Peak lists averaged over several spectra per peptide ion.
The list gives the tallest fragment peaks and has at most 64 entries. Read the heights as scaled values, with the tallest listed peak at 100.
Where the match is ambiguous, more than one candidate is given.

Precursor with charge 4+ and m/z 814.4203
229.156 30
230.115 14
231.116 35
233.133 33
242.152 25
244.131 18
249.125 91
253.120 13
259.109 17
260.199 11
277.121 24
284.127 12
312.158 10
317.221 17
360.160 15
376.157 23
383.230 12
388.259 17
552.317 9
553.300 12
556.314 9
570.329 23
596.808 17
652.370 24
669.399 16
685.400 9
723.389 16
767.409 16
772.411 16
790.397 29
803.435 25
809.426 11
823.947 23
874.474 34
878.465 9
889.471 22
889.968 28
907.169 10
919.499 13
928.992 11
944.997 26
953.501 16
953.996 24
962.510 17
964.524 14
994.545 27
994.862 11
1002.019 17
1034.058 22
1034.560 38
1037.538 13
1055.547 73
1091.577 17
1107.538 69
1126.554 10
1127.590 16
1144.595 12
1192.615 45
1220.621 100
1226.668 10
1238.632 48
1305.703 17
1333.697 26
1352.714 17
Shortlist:
1. E[Glu->pyro-Glu]FFDLRPYGLIQM[Oxidation]LDLLHPIYKETAAY: 90%
Mods: cyclisation to pyroglutamate on E1 and oxidation on M13
Formula: C155H228N34O41S
Calculated monoisotopic mass: 3253.6522 Da
Explained intensity: 40%
Bond coverage: 12 of 26
From protein: S-adenosylmethionine synthase (metK, P0A817)
Taxon: Escherichia coli
Marked peaks:
  231.116 a2
  244.131 internal TAA
  253.120 y2
  259.109 b2
  376.157 internal M[Oxidation]LD
  596.808 y10²⁺
  767.409 y13²⁺
  790.397 b6
  823.947 y14²⁺
  874.474 y22³⁺
  1037.538 y9-H2O
  1055.547 y9
  1091.577 b18-H2O²⁺
  1107.538 b9
  1192.615 y10
  1220.621 b10
  1305.703 y11
  1333.697 b11

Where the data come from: The sample analysed here came from Escherichia coli. Fragmentation = HCD.